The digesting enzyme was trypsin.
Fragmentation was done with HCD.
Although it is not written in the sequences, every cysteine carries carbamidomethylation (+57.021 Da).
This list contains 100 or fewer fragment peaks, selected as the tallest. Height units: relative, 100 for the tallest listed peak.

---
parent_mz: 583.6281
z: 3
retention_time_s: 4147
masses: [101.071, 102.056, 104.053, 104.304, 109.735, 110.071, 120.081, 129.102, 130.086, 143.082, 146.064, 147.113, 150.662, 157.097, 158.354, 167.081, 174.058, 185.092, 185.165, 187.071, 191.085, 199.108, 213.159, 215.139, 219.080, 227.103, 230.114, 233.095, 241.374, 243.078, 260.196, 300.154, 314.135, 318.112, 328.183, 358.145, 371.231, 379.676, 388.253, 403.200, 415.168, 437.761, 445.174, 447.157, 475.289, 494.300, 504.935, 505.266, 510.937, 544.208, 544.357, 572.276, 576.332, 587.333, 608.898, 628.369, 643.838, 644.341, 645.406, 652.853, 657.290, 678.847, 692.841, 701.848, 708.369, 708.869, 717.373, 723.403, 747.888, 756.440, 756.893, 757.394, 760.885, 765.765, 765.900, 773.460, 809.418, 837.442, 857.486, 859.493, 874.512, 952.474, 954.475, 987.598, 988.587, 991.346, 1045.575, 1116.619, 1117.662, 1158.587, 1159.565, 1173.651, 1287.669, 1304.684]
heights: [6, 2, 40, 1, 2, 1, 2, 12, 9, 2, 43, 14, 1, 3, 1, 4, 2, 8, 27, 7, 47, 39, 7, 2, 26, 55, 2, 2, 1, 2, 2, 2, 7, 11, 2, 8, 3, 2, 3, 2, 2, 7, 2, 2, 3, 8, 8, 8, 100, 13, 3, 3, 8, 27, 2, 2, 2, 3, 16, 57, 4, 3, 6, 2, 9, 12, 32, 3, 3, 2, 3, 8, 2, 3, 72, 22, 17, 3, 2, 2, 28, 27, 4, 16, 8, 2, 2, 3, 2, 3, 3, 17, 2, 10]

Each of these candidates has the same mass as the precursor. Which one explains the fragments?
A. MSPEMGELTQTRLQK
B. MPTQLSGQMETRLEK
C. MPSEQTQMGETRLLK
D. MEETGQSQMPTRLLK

Choice A, MSPEMGELTQTRLQK. Tally of matched b and y ions: 18 for A, 3 for B, 8 for C and 3 for D.

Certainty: very strong, 99%
Fragment ions: 510.937 = y13^3+ | 765.900 = y13^2+ | 652.853 = y11^2+ | 227.103 = internal-PE | 191.085 = a2 | 104.053 = M immonium | 199.108 = internal-PE-CO | 717.373 = y12^2+ | 874.512 = y7 | 587.333 = y10^2+ | 219.080 = b2 | 773.460 = y6 | 1173.651 = y10 | 809.418 = y14^2+ | 987.598 = y8 | 645.406 = y5 | 147.113 = y1 | 544.208 = internal-PEMGE | 129.102 = y1-H2O | 708.869 = y12-NH3^2+ | 318.112 = internal-EMG | 1304.684 = y11 | 130.086 = y1-NH3 | 708.369 = y12-H2O^2+ | 358.145 = internal-PEM | 757.394 = y13-NH3^2+ | 494.300 = y8^2+ | 185.092 = internal-SP | 437.761 = y7^2+ | 314.135 = internal-SPE | 187.071 = internal-GE | 101.071 = Q immonium | 657.290 = internal-PEMGEL | 167.081 = internal-SP-H2O | 756.893 = y13-H2O^2+ | 157.097 = internal-SP-CO | 388.253 = y3 | 544.357 = y4 | 371.231 = y3-NH3 | 644.341 = y11-NH3^2+ | 215.139 = internal-LT | 857.486 = y7-NH3 | 643.838 = y11-H2O^2+ | 756.440 = y6-NH3 | 1287.669 = y11-NH3 | 102.056 = E immonium | 230.114 = internal-TQ | 445.174 = b4 | 300.154 = internal-GEL | 447.157 = internal-EMGE | 628.369 = y5-NH3